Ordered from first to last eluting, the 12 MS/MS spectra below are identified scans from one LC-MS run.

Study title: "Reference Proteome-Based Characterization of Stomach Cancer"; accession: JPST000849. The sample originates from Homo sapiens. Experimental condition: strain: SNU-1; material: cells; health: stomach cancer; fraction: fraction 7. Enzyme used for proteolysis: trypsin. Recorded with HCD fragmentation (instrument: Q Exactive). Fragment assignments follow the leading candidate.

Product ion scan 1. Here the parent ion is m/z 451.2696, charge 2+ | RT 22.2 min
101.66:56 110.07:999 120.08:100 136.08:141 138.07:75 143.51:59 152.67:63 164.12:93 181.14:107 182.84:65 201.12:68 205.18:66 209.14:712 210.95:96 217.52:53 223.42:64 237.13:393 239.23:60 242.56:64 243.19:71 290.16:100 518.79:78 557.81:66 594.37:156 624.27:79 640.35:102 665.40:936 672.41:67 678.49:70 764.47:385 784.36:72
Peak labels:
181.14: y1
594.37: y6
665.40: y7
764.47: y8
237.13: b2
290.16: b3-H2O
209.14: a2
201.12: internal LS
110.07: H immonium
Likeliest peptide: HVALSVGGR(+6.02) (99%)
Bond coverage: 4 of 8 | Species: Homo sapiens | Measured neutral mass: 900.525 Da

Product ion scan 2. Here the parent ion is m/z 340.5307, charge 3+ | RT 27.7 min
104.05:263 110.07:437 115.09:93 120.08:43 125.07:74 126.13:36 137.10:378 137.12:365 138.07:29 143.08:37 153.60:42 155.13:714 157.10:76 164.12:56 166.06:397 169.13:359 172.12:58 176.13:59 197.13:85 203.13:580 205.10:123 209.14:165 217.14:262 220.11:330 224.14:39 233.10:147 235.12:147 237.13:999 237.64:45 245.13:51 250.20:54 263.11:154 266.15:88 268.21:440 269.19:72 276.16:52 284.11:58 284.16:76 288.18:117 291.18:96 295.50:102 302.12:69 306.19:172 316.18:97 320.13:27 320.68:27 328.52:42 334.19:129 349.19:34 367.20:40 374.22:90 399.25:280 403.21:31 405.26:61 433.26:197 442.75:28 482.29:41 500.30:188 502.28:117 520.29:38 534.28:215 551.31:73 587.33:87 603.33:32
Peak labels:
155.13: y1
268.21: y2
399.25: y3
500.30: y4
587.33: y5
237.13: b2
334.19: b3
433.26: b4
520.29: b5
137.12: y1-H2O
250.20: y2-H2O
482.29: y4-H2O
316.18: b3-H2O
502.28: b5-H2O
603.33: b6-H2O
209.14: a2
306.19: a3
405.26: a4
169.13: internal PV-CO
197.13: internal PV
205.10: internal TM-CO
217.14: internal MI-CO
233.10: internal TM
235.12: internal HP
245.13: internal MI
266.15: internal PVS-H2O
284.16: internal PVS
302.12: internal STM-H2O
320.13: internal STM
104.05: M immonium
110.07: H immonium
Likeliest peptide: VHPVSTMIK(+8.01) (99%)
Bond coverage: 7 of 8 | Species: Homo sapiens | Measured neutral mass: 1018.570 Da

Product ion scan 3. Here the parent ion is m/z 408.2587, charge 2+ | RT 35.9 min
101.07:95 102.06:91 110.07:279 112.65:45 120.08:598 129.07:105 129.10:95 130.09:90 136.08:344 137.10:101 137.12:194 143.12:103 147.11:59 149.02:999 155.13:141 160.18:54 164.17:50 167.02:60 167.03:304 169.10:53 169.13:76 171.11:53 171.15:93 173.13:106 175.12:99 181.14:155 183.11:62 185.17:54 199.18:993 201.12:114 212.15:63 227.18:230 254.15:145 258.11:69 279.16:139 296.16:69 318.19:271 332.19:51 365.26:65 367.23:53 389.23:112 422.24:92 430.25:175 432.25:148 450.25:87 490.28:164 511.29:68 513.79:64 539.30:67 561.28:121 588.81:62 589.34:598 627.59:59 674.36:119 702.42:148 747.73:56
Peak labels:
155.13: y1
318.19: y2
389.23: y3
490.28: y4
589.34: y5
702.42: y6
227.18: b2
137.12: y1-H2O
199.18: a2
136.08: Y immonium
Likeliest peptide: IIVTAYK(+8.01) (99%)
Bond coverage: 6 of 6 | Species: Homo sapiens | Measured neutral mass: 814.503 Da

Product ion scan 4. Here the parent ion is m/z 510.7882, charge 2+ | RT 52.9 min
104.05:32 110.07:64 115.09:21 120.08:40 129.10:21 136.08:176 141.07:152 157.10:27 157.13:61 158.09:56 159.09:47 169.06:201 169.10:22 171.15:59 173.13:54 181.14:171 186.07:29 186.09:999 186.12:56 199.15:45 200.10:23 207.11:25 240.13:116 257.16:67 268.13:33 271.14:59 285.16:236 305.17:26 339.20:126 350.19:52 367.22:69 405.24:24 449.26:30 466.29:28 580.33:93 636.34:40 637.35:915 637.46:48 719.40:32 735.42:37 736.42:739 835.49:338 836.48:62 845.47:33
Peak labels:
181.14: y1
367.22: y2
466.29: y3
580.33: y4
637.35: y5
736.42: y6
835.49: y7
186.09: b2
285.16: b3
350.19: y2-NH3
449.26: y3-NH3
719.40: y6-NH3
169.06: b2-NH3
268.13: b3-NH3
636.34: b7-H2O
158.09: a2
257.16: a3
129.10: internal VG-CO
157.10: internal VG
171.15: internal VV-CO
199.15: internal VV
271.14: internal VGN
159.09: W immonium
Likeliest peptide: ANVVGNVWR(+6.02) (99%)
Bond coverage: 7 of 8 | Species: Homo sapiens | Measured neutral mass: 1019.562 Da

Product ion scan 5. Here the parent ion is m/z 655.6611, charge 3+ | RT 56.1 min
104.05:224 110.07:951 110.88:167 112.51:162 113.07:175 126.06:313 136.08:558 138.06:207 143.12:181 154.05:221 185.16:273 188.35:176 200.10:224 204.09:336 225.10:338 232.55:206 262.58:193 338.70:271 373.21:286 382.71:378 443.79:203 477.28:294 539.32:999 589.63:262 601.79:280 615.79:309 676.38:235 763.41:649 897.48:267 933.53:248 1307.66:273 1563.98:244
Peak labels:
539.32: y5
676.38: y6
338.70: y6++
763.41: y7
933.53: y9
1307.66: y12
200.10: b2
601.79: b11++
373.21: y7-H2O++
204.09: b4-NH3++
225.10: internal SH
110.07: H immonium
136.08: Y immonium
Likeliest peptide: AQSHSFPNYGLSHGLTSR(+6.02) (90%)
Bond coverage: 6 of 17 | Species: Homo sapiens | Measured neutral mass: 1963.961 Da

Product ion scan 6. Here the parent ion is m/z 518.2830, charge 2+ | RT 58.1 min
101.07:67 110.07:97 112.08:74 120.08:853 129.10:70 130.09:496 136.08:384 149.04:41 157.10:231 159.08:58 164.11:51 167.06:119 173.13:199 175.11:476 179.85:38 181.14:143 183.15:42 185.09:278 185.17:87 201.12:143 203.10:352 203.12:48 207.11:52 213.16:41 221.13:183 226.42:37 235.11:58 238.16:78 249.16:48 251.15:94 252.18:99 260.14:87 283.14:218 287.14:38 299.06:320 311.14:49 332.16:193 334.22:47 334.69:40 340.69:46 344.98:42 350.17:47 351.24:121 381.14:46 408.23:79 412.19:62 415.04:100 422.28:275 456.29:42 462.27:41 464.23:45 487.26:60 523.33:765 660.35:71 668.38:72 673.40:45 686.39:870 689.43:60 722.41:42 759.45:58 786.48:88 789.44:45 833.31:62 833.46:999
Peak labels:
181.14: y1
238.16: y2
351.24: y3
422.28: y4
523.33: y5
686.39: y6
833.46: y7
203.10: b2
350.17: b3
164.11: y1-NH3
334.22: y3-NH3
668.38: y6-H2O
334.69: y6-H2O++
408.23: y7-H2O++
185.09: b2-H2O
332.16: b3-H2O
175.11: a2
283.14: internal FY-CO
311.14: internal FY
412.19: internal TFY
120.08: F immonium
136.08: Y immonium
Likeliest peptide: TTFYTALGR(+6.02) (99%)
Bond coverage: 7 of 8 | Species: Homo sapiens | Measured neutral mass: 1034.551 Da

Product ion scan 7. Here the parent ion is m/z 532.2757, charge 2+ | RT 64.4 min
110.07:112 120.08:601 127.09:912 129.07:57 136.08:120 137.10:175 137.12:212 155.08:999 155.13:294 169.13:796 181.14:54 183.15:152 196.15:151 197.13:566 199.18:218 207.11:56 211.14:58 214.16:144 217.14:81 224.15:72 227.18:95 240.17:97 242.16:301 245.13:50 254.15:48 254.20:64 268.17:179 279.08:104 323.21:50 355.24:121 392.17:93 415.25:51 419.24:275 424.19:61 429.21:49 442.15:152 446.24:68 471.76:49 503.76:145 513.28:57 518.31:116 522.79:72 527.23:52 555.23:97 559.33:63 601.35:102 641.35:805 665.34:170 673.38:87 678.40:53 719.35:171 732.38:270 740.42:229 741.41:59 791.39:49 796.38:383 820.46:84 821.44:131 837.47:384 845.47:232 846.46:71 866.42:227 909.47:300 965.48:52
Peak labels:
155.13: y1
242.16: y2
355.24: y3
518.31: y4
665.34: y5
796.38: y6
909.47: y7
503.76: y8++
155.08: b2
268.17: b3
137.12: y1-H2O
224.15: y2-H2O
601.35: y5-CH4SO
732.38: y6-CH4SO
845.47: y7-CH4SO
446.24: y7-H2O++
471.76: y8-CH4SO++
127.09: a2
240.17: a3
392.17: internal LMM(+15.99)
424.19: internal M(+15.99)YI
442.15: internal MM(+15.99)Y
555.23: internal LMM(+15.99)Y
136.08: Y immonium
Likeliest peptide: GPLMM(+15.99)YISK(+8.01) (98%)
Bond coverage: 8 of 8 | Species: Homo sapiens | Measured neutral mass: 1062.537 Da

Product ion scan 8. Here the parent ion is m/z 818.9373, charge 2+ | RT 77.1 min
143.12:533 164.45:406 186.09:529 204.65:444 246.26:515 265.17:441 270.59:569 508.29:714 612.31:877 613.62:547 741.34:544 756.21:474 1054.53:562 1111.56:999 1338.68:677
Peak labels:
612.31: y6
741.34: y7
1054.53: y10
1111.56: y11
1338.68: y14
186.09: b3
508.29: b7-H2O
Likeliest peptide: GAGIGGLGITVEGPSESK(+8.01) (90%)
Bond coverage: 6 of 17 | Species: Homo sapiens | Measured neutral mass: 1635.860 Da

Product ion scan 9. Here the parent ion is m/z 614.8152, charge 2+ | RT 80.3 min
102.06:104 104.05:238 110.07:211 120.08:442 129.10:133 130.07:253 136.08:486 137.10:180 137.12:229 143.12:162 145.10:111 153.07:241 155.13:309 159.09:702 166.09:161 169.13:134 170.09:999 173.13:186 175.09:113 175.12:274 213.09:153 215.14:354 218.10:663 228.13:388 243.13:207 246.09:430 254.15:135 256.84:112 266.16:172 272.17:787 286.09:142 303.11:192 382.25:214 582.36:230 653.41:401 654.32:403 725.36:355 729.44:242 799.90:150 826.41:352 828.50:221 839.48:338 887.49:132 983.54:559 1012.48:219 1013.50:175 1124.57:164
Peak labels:
155.13: y1
382.25: y3
582.36: y5
653.41: y6
839.48: y7
983.54: y9
246.09: b2
303.11: b3
137.12: y1-H2O
266.16: y2-NH3
286.09: b3-NH3
218.10: a2
104.05: M immonium
159.09: W immonium
Likeliest peptide: NMGSWASLVQK(+8.01) (99%)
Bond coverage: 7 of 10 | Species: Homo sapiens | Measured neutral mass: 1227.616 Da

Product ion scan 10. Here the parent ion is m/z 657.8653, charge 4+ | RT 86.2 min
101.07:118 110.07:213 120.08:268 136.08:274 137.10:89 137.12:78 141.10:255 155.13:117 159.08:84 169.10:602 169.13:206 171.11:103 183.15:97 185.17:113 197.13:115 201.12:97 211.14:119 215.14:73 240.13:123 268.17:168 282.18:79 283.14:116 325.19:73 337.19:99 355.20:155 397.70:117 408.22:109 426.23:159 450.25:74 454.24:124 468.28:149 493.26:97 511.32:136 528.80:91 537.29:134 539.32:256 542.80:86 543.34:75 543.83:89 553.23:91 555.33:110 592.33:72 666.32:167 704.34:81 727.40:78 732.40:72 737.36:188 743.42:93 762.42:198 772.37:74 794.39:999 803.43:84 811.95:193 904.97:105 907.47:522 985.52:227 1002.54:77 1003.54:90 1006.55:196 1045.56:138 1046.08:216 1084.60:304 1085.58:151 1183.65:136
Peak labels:
155.13: y1
450.25: y4
537.29: y5
666.32: y6
737.36: y7
794.39: y8
397.70: y8++
907.47: y9
454.24: y9++
1006.55: y10
904.97: y19++
1045.56: y22++
169.10: b2
268.17: b3
355.20: b4
426.23: b5
539.32: b6
762.42: b17++
811.95: b18++
137.12: y1-H2O
337.19: b4-H2O
408.22: b5-H2O
803.43: b18-NH3++
141.10: a2
511.32: a6
159.08: internal SA
169.13: internal PV-CO
171.11: internal LG
183.15: internal LP-CO
197.13: internal PV
211.14: internal LP
282.18: internal ALP
468.28: internal PVSAL
110.07: H immonium
Likeliest peptide: APVSALPLAPNHLGGGAVVLGAESHASK(+8.01) (99%)
Bond coverage: 15 of 27 | Species: Homo sapiens | Measured neutral mass: 2627.432 Da

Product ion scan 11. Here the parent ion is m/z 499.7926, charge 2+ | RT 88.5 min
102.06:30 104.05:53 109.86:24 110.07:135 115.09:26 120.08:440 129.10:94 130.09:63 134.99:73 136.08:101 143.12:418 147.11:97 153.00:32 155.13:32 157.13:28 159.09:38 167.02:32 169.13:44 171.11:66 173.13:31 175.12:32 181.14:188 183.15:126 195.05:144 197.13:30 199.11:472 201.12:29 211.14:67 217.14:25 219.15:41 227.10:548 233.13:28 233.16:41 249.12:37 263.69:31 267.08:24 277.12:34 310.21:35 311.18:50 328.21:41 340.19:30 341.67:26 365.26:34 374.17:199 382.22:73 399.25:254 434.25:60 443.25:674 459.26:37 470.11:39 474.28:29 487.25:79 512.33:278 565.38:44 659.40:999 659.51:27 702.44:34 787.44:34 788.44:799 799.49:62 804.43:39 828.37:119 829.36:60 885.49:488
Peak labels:
181.14: y1
328.21: y2
399.25: y3
512.33: y4
659.40: y5
788.44: y6
885.49: y7
443.25: y7++
211.14: b2
340.19: b3
487.25: b4
311.18: y2-NH3
382.22: y3-NH3
434.25: y7-H2O++
183.15: a2
459.26: a4
199.11: internal PE-CO
227.10: internal PE
249.12: internal EF-CO
277.12: internal EF
374.17: internal PEF
102.06: E immonium
120.08: F immonium
Likeliest peptide: IPEFIAFR(+6.02) (99%)
Bond coverage: 7 of 7 | Species: Homo sapiens | Measured neutral mass: 997.571 Da

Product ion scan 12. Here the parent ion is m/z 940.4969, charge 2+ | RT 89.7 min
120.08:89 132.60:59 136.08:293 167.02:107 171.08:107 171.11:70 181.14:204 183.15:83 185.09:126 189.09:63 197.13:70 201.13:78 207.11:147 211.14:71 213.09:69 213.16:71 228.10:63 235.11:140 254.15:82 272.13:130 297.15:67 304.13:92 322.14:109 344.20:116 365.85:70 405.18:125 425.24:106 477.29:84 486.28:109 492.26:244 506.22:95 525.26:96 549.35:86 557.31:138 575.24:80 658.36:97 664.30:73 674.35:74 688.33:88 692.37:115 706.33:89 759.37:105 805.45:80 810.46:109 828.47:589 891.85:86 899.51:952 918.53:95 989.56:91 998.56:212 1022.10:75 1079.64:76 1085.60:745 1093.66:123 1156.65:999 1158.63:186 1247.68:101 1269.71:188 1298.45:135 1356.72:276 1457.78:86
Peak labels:
181.14: y1
344.20: y2
486.28: y4
557.31: y5
658.36: y6
828.47: y8
899.51: y9
998.56: y10
1085.60: y11
1156.65: y12
1269.71: y13
235.11: b2
322.14: b3
810.46: y8-H2O
304.13: b3-H2O
405.18: b4-H2O
506.22: b5-H2O
207.11: a2
171.08: internal ST-H2O
171.11: internal VA
189.09: internal ST
201.13: internal SI
136.08: Y immonium
Likeliest peptide: AYSTTSIASVAGLTAAAYR(+6.02) (99%)
Bond coverage: 13 of 18 | Species: Homo sapiens | Measured neutral mass: 1878.979 Da